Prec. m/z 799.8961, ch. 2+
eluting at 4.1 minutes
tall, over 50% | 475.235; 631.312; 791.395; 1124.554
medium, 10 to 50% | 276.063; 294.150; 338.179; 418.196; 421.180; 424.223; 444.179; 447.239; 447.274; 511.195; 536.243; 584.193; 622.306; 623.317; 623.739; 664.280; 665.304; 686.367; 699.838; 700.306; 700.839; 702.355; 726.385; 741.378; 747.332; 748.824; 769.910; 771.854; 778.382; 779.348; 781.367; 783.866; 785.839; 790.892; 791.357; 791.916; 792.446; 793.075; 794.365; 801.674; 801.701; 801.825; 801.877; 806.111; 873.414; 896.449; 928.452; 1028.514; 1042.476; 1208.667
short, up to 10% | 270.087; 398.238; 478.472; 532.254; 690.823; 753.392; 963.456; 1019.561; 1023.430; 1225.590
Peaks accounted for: 726.385 = y6; 928.452 = y8 +SD; 1124.554 = y10 +PV; 631.312 = y11^2 +H; 699.838 = y12^2 +H; 338.179 = b3 +VTH; 475.235 = b4 +H; 873.414 = b8; 622.306 = y11-H2O^2; 690.823 = y12-H2O^2; 447.239 = a4; 790.892 = p-H2O^2; 791.395 = p-NH3^2; 536.243 = int(PVSDH)
Match: VTHHPVSDHEATLR (fairly high)
Error: -11.5 ppm; Share of listed intensity explained: 44%; Cleavages seen: 5 of 13; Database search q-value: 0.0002; Observed mass: 1597.778 Da; Residues whose order the peaks leave open: V1-T2, P5-V6, S7-D8, H9-R14

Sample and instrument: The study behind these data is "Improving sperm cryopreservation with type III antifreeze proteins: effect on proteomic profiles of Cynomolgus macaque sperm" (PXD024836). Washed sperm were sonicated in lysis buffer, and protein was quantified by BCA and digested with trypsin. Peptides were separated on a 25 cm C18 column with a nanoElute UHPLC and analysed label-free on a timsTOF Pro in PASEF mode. Digestion of the proteins employed trypsin. Instrument of acquisition: timsTOF Pro.